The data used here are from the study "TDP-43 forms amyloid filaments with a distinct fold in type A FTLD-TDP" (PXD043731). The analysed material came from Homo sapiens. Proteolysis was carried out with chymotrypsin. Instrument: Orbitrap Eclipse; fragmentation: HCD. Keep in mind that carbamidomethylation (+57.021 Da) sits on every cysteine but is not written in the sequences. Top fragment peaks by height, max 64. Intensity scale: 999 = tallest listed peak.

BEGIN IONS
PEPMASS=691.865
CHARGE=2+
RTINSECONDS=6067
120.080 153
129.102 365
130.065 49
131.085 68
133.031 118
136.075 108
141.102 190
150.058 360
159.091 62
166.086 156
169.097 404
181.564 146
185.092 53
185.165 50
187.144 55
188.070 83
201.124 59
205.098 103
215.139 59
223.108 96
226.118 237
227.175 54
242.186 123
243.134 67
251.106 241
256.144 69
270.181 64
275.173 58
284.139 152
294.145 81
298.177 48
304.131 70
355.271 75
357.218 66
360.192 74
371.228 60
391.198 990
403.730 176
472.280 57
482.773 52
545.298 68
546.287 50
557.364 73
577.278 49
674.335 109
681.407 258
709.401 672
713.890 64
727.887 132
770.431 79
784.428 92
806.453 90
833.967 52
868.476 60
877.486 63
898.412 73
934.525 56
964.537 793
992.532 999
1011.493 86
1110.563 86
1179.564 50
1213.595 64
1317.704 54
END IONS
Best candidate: SPRTGPLPWPAGF 99%
Elemental formula: C66H95N17O16; Theoretical neutral mass: 1381.7143 Da; Intensity explained: 53%; Backbone bonds with an ion: 7 of 12; Neutral mass: 1381.715 Da; Residues whose order the peaks leave open: S1-P2, R3-L7
Peak labels: 166.086 is y1; 223.108 is y2; 294.145 is y3; 391.198 is y4; 577.278 is y5; 674.335 is y6; 185.092 is b2; 709.401 is b7; 806.453 is b8; 403.730 is b8++; 992.532 is b9; 545.298 is b10++; 205.098 is y2-H2O; 681.407 is a7; 964.537 is a9; 226.118 is int PAG; 120.080 is imm F; 159.091 is imm W